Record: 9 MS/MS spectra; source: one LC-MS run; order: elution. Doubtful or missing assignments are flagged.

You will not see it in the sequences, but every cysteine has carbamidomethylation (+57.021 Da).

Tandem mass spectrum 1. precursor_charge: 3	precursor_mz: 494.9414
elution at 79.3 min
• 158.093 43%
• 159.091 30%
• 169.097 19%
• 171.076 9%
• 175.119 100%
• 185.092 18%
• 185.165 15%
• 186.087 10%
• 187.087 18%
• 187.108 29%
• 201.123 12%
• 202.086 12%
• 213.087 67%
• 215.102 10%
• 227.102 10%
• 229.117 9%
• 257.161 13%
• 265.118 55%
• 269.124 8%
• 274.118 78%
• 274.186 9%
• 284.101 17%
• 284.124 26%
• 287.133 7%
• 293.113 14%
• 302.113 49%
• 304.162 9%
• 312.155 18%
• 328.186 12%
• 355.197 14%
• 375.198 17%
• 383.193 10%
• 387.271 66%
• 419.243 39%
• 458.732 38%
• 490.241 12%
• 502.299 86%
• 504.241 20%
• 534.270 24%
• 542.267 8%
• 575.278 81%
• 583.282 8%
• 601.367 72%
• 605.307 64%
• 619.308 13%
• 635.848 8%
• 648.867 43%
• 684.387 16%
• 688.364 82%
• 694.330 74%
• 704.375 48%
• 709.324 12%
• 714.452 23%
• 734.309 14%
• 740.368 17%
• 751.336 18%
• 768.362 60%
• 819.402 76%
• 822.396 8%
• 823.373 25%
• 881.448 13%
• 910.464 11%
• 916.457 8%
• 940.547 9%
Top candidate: unidentified
Several fragments fit a peptide of similar m/z: NAAREPEIVDLVR, charge 3, m/z 494.61; its peaks: 175.119 (y1), 186.087 (b2), 274.186 (y2), 387.271 (y3), 502.299 (y4), 542.267 (b5), 601.367 (y5), 714.452 (y6), 768.362 (b7), 881.448 (b8), 940.547 (y8)

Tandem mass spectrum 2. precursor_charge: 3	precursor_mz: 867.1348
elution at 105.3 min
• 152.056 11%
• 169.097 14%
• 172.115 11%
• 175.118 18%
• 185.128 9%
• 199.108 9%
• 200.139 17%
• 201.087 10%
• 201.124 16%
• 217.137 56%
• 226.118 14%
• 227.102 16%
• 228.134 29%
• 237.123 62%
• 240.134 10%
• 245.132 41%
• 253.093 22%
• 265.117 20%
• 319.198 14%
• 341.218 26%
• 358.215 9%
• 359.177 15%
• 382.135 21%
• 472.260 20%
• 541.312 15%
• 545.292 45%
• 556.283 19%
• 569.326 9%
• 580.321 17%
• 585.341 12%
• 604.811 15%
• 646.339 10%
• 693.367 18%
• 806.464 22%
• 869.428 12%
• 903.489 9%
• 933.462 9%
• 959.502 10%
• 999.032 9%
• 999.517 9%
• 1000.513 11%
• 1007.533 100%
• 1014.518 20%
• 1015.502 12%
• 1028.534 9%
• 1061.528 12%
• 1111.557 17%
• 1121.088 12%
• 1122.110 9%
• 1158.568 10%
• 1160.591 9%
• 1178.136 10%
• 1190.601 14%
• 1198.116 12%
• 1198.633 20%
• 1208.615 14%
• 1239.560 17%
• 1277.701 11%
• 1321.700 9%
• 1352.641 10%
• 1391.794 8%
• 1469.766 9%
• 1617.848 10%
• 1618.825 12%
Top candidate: no confident match
Several fragments fit a peptide of similar m/z: MLLNLPPAVRGDLPPPEAATPETAK, charge 3, m/z 866.80; its peaks: 245.132 (b2), 319.198 (y3), 358.215 (b3), 472.260 (b4), 545.292 (y5), 585.341 (b5), 646.339 (y6), 1111.557 (y11), 1208.615 (y12), 1277.701 (b12), 1321.700 (y13)

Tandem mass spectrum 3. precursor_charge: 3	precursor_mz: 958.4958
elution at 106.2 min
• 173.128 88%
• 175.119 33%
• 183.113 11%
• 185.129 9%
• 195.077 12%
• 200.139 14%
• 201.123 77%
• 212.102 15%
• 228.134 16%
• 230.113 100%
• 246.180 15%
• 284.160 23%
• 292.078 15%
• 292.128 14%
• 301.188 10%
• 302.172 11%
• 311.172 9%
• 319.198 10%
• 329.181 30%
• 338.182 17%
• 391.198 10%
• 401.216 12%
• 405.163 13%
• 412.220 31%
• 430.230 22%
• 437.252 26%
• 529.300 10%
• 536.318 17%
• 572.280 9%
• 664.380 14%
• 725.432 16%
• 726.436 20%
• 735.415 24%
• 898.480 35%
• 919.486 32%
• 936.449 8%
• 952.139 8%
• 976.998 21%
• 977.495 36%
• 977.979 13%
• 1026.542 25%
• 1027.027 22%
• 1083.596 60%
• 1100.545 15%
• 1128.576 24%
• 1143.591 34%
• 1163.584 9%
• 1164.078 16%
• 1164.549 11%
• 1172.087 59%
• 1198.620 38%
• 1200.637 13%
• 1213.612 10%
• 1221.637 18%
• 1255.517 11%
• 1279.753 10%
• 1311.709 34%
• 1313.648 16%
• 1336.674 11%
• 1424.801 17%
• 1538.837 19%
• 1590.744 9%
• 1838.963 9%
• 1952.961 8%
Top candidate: no peptide assigned
Several fragments fit a peptide of similar m/z: TVTQVSGFVDGNQNLLDGKYAQVVYR, charge 3, m/z 957.83; its peaks: 175.119 (y1), 201.123 (b2), 302.172 (b3), 338.182 (y2), 430.230 (b4), 437.252 (y3), 529.300 (b5), 536.318 (y4), 664.380 (y5), 735.415 (y6), 898.480 (y7), 919.486 (b9), 1083.596 (y9), 1198.620 (y10), 1311.709 (y11), 1538.837 (y13)

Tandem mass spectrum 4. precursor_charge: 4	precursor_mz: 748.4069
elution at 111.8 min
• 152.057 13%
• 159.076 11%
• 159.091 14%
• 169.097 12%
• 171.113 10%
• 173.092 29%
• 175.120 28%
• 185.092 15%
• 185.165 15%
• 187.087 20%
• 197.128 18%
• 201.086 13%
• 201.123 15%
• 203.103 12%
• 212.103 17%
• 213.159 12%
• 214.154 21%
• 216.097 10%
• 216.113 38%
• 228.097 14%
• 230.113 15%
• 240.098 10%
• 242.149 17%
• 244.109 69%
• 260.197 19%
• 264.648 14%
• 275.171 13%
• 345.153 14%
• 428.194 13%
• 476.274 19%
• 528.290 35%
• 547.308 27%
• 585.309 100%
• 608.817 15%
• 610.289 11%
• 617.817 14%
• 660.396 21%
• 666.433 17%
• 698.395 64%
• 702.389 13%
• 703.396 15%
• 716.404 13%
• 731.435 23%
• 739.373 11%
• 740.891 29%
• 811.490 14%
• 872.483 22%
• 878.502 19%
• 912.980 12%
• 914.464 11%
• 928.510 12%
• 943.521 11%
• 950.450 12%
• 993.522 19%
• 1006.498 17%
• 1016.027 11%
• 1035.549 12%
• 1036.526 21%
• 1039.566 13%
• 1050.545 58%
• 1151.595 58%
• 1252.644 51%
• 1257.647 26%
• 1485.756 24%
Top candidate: no confident match

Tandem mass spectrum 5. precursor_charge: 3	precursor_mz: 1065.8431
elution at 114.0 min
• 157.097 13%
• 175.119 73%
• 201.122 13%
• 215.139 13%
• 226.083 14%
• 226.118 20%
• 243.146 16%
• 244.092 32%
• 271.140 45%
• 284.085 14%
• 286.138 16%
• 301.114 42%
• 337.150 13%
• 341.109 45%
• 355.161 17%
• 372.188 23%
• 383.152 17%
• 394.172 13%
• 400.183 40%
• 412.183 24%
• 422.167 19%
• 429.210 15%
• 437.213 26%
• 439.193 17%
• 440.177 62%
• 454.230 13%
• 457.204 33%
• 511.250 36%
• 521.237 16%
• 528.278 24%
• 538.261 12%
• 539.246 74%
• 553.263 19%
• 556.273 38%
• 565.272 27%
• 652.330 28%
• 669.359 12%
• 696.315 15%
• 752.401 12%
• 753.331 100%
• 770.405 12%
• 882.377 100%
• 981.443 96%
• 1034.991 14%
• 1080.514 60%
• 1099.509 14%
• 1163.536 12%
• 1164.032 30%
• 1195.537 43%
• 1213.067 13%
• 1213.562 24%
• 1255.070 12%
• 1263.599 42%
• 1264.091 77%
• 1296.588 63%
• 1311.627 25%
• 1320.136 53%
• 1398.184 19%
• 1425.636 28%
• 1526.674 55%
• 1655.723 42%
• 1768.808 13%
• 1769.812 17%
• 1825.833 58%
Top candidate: no reliable match
Several fragments fit a peptide of similar m/z: VGNEGVITVEENKGLETETDVVEGMQFDR, charge 3, m/z 1065.51; its peaks: 157.097 (b2), 175.119 (y1), 271.140 (b3), 400.183 (b4), 437.213 (y3), 457.204 (b5), 556.273 (b6), 565.272 (y4), 669.359 (b7), 696.315 (y5), 753.331 (y6), 770.405 (b8), 882.377 (y7), 981.443 (y8), 1080.514 (y9), 1195.537 (y10), 1296.588 (y11), 1425.636 (y12), 1526.674 (y13), 1655.723 (y14), 1768.808 (y15), 1825.833 (y16)

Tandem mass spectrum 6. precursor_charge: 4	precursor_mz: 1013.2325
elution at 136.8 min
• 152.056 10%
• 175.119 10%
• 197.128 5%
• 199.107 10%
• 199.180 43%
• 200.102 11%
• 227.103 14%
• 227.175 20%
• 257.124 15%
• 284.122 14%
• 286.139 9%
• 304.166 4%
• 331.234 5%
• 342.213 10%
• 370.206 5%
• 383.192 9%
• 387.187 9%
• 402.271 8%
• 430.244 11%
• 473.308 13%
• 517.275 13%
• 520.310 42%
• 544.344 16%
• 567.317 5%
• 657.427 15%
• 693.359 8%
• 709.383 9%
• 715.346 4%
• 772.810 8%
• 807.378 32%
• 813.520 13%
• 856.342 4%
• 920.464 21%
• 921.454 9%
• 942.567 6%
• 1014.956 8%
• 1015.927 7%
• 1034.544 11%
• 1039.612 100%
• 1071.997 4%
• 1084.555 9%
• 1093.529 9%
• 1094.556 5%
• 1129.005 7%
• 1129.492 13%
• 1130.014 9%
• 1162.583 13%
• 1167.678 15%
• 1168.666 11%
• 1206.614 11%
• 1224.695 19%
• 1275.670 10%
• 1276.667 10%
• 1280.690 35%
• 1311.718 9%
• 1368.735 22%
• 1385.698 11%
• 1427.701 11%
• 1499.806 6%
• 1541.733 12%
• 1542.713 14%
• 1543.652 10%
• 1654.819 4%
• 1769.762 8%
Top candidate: unassigned
Several fragments fit a peptide of similar m/z: AQGLLDGYLNFSDISPWK, charge 2, m/z 1012.51; its peaks: 200.102 (b2), 257.124 (b3), 370.206 (b4), 430.244 (y3), 517.275 (y4), 1093.529 (y9), 1206.614 (y10), 1541.733 (y13), 1654.819 (y14)

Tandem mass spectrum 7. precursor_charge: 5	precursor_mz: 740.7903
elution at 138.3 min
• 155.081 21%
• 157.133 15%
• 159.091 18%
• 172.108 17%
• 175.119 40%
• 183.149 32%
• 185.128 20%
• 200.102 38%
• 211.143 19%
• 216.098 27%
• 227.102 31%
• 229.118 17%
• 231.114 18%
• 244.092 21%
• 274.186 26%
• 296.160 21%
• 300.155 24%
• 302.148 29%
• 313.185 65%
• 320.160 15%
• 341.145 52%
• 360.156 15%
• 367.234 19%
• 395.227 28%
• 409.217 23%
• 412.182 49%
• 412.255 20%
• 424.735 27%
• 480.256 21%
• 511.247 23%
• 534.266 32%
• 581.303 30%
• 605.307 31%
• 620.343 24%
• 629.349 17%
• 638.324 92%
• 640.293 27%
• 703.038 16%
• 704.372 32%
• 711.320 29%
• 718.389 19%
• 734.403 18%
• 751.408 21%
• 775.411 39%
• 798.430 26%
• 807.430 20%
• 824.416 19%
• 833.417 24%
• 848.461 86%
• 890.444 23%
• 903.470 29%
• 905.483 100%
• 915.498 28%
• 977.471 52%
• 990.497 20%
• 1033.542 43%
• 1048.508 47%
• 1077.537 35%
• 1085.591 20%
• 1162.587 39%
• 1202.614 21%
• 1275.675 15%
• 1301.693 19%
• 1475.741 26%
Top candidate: no confident match
Several fragments fit a peptide of similar m/z: TNPILADWQTPFDIAPFDR, charge 3, m/z 739.70; its peaks: 175.119 (y1), 216.098 (b2), 534.266 (y4), 605.307 (y5), 718.389 (y6), 833.417 (y7), 1077.537 (y9)

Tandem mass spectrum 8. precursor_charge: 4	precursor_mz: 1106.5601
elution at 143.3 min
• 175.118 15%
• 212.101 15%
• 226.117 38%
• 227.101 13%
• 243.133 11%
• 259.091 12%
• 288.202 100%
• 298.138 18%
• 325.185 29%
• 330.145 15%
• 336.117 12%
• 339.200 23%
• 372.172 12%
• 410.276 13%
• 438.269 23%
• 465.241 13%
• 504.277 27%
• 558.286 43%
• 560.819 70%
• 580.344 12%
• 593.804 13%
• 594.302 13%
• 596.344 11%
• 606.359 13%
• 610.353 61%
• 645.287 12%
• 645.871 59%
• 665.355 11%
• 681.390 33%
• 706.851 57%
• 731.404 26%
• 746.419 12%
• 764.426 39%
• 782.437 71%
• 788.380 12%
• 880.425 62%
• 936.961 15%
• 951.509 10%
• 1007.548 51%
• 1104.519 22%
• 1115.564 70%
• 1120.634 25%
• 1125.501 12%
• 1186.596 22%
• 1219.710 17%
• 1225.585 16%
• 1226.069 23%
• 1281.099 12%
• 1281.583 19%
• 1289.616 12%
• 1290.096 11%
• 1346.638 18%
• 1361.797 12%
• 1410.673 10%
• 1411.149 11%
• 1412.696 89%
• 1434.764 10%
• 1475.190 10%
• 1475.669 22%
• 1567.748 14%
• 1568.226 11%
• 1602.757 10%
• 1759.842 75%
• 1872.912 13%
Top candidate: not identified

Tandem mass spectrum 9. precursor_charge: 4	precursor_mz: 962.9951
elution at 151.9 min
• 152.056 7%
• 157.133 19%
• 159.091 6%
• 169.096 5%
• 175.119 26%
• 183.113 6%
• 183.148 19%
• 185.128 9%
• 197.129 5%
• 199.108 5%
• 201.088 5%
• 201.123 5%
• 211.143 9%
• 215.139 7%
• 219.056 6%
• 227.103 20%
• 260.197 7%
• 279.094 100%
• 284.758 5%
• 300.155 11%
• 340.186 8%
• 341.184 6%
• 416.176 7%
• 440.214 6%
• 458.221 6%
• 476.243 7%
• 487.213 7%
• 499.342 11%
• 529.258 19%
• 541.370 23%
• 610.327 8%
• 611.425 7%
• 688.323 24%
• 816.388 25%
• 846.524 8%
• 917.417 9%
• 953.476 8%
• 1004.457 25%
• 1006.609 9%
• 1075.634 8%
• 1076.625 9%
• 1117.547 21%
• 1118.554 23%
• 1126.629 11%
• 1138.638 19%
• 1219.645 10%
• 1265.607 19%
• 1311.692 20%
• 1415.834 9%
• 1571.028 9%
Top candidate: none found
Several fragments fit a peptide of similar m/z: ALDSAALAEQIAAVLTHPDAALQMANAALSTGAPDATER, charge 4, m/z 962.24; its peaks: 175.119 (y1), 185.128 (b2), 300.155 (b3), 458.221 (b5), 476.243 (y4), 529.258 (b6), 688.323 (y6), 816.388 (y8), 1117.547 (y11)

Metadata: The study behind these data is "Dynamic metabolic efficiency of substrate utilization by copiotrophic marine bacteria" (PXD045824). Species in the dataset: Alteromonas macleodii and Ruegeria pomeroyi DSS-3. The sample: strain: DSS-3; material: cells; medium: glucose + acetate. Cleavage enzyme: trypsin. Recorded on Orbitrap Fusion.